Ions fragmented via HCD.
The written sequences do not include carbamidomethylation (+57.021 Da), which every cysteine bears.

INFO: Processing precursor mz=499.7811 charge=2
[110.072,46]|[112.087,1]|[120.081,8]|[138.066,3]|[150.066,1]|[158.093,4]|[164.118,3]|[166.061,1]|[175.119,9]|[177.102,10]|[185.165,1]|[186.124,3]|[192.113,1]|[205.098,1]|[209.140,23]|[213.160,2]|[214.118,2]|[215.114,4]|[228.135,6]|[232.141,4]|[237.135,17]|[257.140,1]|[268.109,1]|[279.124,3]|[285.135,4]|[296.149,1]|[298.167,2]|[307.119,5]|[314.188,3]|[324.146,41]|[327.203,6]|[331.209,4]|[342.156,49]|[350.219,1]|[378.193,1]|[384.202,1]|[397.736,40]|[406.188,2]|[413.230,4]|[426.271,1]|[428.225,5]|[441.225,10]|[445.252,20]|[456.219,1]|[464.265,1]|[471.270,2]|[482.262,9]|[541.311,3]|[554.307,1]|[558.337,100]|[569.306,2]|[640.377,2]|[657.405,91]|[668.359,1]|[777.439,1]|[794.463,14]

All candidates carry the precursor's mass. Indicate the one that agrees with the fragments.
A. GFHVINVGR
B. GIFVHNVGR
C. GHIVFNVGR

The answer is A. Matching b and y ions: 14 for A, 7 for B and 7 for C.

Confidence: very high
Peak labels:
558.337,y5
657.405,y6
342.156,b3
110.072,imm(H)
324.146,b3-18
397.736,y7^2
209.140,internal-HV-28
445.252,y4
237.135,internal-HV
794.463,y7
177.102,a2
441.225,b4
175.119,y1
120.081,imm(F)
327.203,internal-VIN
228.135,internal-IN
428.225,y4-17
413.230,a4
158.093,y1-17
285.135,internal-FH
331.209,y3
232.141,y2
215.114,y2-17
541.311,y5-17
186.124,internal-NV-28
214.118,internal-NV
640.377,y6-17
471.270,y8^2
213.160,internal-VI
185.165,internal-VI-28
554.307,b5
668.359,b6
350.219,internal-HVI
112.087,imm(R-17)
777.439,y7-17
205.098,b2
257.140,internal-FH-28
464.265,internal-HVIN
426.271,internal-VINV
384.202,internal-FHV